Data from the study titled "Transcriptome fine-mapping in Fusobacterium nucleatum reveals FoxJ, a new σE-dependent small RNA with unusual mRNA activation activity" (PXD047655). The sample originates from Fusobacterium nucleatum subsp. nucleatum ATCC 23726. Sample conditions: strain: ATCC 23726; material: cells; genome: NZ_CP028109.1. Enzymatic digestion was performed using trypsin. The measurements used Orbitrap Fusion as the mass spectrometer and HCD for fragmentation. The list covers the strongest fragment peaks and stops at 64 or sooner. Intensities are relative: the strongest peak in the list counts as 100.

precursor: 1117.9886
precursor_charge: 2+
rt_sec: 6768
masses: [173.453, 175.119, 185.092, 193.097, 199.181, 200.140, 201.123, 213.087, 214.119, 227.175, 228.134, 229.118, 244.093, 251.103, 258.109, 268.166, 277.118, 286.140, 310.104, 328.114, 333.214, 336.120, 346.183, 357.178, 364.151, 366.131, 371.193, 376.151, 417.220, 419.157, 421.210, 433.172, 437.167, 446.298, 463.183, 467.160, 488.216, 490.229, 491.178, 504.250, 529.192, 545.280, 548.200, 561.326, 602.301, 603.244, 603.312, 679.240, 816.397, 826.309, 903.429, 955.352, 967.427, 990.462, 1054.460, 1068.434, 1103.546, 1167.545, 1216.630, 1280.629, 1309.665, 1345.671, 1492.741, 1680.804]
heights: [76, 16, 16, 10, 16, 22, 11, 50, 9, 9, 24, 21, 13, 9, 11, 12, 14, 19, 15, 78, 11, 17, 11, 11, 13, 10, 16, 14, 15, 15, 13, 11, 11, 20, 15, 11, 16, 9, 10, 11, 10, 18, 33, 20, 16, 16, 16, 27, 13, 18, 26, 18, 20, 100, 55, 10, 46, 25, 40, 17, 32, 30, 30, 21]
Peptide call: DPDYGMFELISSSTM[Oxidation]GAAGNR
Posterior probability: 99%
Theoretical neutral mass: 2233.9620 Da; Explained intensity: 60%; Bonds covered: 14 of 20; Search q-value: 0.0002; Protein match: ABC transporter, substrate-binding protein, family 5 (oppA3, D5RBV3); Location: 414-434; Protein's organism: Fusobacterium nucleatum; Measured neutral mass: 2233.963 Da
Ion assignments: 175.119 = y1, 185.092 = a2, 213.087 = b2, 310.104 = b3-H2O, 328.114 = b3, 336.120 = DYG internal, 346.183 = y3, 376.151 = PDY internal, 417.220 = y4, 433.172 = PDYG internal, 463.183 = a4, 467.160 = DYGM internal, 491.178 = b4, 545.280 = y6, 548.200 = b5, 679.240 = b6, 816.397 = y9-CH4SO, 826.309 = b7, 903.429 = y10-CH4SO, 955.352 = b8, 967.427 = y10, 990.462 = y11-CH4SO, 1054.460 = y11, 1068.434 = b9, 1103.546 = y12-CH4SO, 1167.545 = y12, 1216.630 = y13-CH4SO, 1280.629 = y13, 1345.671 = y14-CH4SO, 1492.741 = y15-CH4SO, 1680.804 = y17-CH4SO
Probably co-isolated: IDGYTDFIGTEAYNLDLSVK [z=2] - 229.118 = b2, 286.140 = b3, 333.214 = y3, 446.298 = y4, 561.326 = y5, 1309.665 = y12